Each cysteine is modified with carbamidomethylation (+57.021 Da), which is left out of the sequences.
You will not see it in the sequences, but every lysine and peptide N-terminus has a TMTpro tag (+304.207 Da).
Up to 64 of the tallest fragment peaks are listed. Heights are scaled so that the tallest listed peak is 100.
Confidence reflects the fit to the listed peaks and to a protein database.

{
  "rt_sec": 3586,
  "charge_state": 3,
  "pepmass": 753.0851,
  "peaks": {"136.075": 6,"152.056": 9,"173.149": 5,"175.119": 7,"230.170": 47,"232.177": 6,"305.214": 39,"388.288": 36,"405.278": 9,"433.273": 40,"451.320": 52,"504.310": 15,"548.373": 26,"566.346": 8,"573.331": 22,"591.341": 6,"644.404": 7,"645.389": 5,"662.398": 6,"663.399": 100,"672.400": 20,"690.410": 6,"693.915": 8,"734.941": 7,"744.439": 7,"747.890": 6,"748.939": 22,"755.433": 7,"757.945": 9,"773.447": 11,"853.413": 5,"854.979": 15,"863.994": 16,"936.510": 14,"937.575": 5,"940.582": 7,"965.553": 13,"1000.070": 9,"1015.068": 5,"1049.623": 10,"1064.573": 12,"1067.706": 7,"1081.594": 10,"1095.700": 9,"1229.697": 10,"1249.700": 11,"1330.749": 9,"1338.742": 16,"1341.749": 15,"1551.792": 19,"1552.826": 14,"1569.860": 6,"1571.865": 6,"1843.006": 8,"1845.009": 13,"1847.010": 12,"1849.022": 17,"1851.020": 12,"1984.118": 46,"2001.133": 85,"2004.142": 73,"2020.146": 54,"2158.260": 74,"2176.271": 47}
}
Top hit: QASVT[Phospho]YQKPDK
Confidence in the match: weak
Also possible: QAS[Phospho]VTYQKPDK, weak
Same sequence; the site is what is uncertain.
Protein match: Syndecan-3 (Sdc3, Q64519); Protein positions: 426-436
Peak assignments, taking the likeliest candidate:
663.399 → y3
451.320 → y1
433.273 → b1
305.214 → tag ion
748.939 → b8-H3PO4++
573.331 → b3-H2O
672.400 → b4-H2O
504.310 → b2
854.979 → b10-H3PO4++
936.510 → b6-H3PO4
1064.573 → b7-H3PO4
773.447 → b5-H3PO4
405.278 → a1
1095.700 → y4
566.346 → y2
693.915 → y6++
591.341 → b3
690.410 → b4
136.075 → imm. Y
645.389 → y3-H2O
853.413 → b5-H2O

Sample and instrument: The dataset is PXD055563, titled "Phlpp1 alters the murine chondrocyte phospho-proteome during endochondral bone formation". Biological source: Mus musculus. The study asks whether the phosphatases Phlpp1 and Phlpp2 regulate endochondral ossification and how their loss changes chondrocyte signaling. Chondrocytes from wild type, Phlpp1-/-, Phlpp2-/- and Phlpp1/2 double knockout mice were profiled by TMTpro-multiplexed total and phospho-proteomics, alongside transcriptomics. Recorded for this sample: material: chondrocytes; extract: phosphopeptide enriched (Fe-NTA); fraction: 03. Digestion protease: trypsin. The mass spectrometer used for acquisition was Orbitrap Fusion Lumos.